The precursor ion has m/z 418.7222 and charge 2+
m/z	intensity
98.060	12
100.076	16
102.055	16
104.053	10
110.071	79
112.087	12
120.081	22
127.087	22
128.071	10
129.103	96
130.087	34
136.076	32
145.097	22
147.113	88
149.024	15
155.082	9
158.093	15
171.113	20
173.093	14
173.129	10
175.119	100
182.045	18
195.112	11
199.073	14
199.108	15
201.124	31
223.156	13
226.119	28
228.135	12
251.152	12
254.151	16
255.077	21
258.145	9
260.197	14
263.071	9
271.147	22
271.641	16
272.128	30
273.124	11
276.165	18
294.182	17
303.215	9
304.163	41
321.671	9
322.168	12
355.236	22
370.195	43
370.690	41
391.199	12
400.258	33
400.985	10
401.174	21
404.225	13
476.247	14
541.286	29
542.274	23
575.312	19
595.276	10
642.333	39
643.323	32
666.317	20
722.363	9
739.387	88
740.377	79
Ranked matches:
#1 PPTHQTR [99%]
Formula: C35H57N13O11; Calculated mass: 835.4300 Da; Precursor error: -0.2 ppm; Bonds covered: 6 of 6; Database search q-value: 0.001; Taxon: Bombyx mori; Observed mass: 835.430 Da; Cleavage: one end was not made by the enzyme; Residues whose order the peaks leave open: none
Assigned peaks:
98.060	12	unknown
100.076	16	unknown
102.055	16	unknown
104.053	10	unknown
110.071	79	Imm-H
112.087	12	Imm-R-NH3
120.081	22	unknown
127.087	22	unknown
128.071	10	unknown
129.103	96	unknown
130.087	34	unknown
136.076	32	unknown
145.097	22	unknown
147.113	88	unknown
149.024	15	unknown
155.082	9	unknown
158.093	15	y1-NH3
171.113	20	unknown
173.093	14	unknown
173.129	10	unknown
175.119	100	y1
182.045	18	unknown
195.112	11	b2
199.073	14	unknown
199.108	15	unknown
201.124	31	unknown
223.156	13	unknown
226.119	28	unknown
228.135	12	unknown
251.152	12	unknown
254.151	16	unknown
255.077	21	unknown
258.145	9	unknown
260.197	14	unknown
263.071	9	unknown
271.147	22	y4^2+
271.641	16	unknown
272.128	30	unknown
273.124	11	unknown
276.165	18	y2
294.182	17	unknown
303.215	9	unknown
304.163	41	unknown
321.671	9	y5^2+
322.168	12	unknown
355.236	22	unknown
370.195	43	y6^2+
370.690	41	unknown
391.199	12	unknown
400.258	33	unknown
400.985	10	unknown
401.174	21	unknown
404.225	13	y3
476.247	14	unknown
541.286	29	y4
542.274	23	unknown
575.312	19	unknown
595.276	10	unknown
642.333	39	y5
643.323	32	unknown
666.317	20	unknown
722.363	9	y6-NH3
739.387	88	y6
740.377	79	unknown

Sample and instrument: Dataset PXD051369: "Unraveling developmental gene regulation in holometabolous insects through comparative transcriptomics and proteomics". Species of origin: Bombyx mori. Experimental condition: material: whole animal; time: egg, freshly laid (white); stage: egg. Peptides were produced with trypsin as the protease. For these measurements the instrument was Orbitrap Exploris 480 and fragmentation was done by HCD.